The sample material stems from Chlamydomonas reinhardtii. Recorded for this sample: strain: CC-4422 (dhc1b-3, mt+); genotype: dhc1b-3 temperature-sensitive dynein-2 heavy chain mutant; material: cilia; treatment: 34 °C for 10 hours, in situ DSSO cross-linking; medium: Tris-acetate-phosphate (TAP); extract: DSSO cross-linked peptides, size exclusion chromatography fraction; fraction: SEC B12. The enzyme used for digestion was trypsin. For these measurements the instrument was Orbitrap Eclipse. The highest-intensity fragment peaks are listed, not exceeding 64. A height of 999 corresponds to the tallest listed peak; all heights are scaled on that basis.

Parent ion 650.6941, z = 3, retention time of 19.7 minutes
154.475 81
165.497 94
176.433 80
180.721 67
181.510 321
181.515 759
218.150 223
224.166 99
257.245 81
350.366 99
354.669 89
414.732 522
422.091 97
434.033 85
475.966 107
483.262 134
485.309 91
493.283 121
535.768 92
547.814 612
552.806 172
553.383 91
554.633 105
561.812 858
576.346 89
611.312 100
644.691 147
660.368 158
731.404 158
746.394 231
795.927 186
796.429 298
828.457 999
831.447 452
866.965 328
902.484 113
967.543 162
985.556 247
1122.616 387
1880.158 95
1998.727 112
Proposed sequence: KFRPIGGGATHPAGSGVAAAK (0.90)
Modified residues: none
Precursor error: +0.5 ppm
Share of listed intensity explained: 63%
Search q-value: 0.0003
Organism: Chlamydomonas reinhardtii
Observed mass: 1949.060 Da
Peak identities: 218.15: y(2) | 660.37: y(8) | 731.40: y(9) | 828.46: y(10) | 414.73: y(10)(2+) | 483.26: y(11)(2+) | 985.56: b(10) | 493.28: b(10)(2+) | 1122.62: b(11) | 561.81: b(11)(2+) | 746.39: b(16)(2+) | 795.93: b(17)(2+) | 831.45: b(18)(2+) | 866.97: b(19)(2+) | 902.48: b(20)(2+) | 967.54: b(10)-H2O | 552.81: b(11)-H2O(2+) | 644.69: prec-H2O(3+) | 796.43: b(17)(2+) iso1